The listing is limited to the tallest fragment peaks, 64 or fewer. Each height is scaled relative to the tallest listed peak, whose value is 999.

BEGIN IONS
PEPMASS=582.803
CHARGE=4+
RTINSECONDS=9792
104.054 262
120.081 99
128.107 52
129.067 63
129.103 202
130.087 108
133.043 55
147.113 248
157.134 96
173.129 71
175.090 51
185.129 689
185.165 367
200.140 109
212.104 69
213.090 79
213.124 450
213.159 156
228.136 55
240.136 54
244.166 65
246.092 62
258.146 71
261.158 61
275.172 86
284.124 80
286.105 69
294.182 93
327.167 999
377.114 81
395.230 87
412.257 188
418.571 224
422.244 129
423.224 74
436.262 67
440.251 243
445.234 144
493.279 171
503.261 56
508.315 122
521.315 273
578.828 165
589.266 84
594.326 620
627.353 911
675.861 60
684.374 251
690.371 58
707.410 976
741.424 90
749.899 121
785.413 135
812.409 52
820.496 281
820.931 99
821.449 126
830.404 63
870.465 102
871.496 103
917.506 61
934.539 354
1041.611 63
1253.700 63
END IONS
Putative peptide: LVTDC[Carbamidomethyl]VAAMNPDAVLRVGGAGNK
ID confidence: firm
Formula: C97H166N30O32S2; Share of listed intensity explained: 39%; Backbone bonds with an ion: 13 of 22; Protein: 3'(2'),5'-bisphosphate nucleotidase 1 (BPNT1, O95861); Organism: Homo sapiens; Order not shown by the fragments: L1-V2, T3-C5, A13-V14, L15-V17, G18-G21
Peak assignments:
147.113: y1
261.158: y2
503.261: y6
871.496: y9
436.262: y9(2+)
1041.611: y11
521.315: y11(2+)
578.828: y12(2+)
1253.700: y13
627.353: y13(2+)
418.571: y13(3+)
684.374: y14(2+)
749.899: y15(2+)
785.413: y16(2+)
820.931: y17(2+)
870.465: y18(2+)
213.159: b2
589.266: b5
830.404: b8
129.103: y1-18
130.087: y1-17
675.861: y14-17(2+)
812.409: b8-18
185.165: a2
284.124: internal-PDA
377.114: internal-TDC[Carbamidomethyl]
104.054: imm M
133.043: imm C(cam)

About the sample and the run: Organism(s): Homo sapiens. Sample details: material: colorectal tissue, microdissected cells (FFPE); clinical group: cancer. The protease here was trypsin. Frag. method: HCD.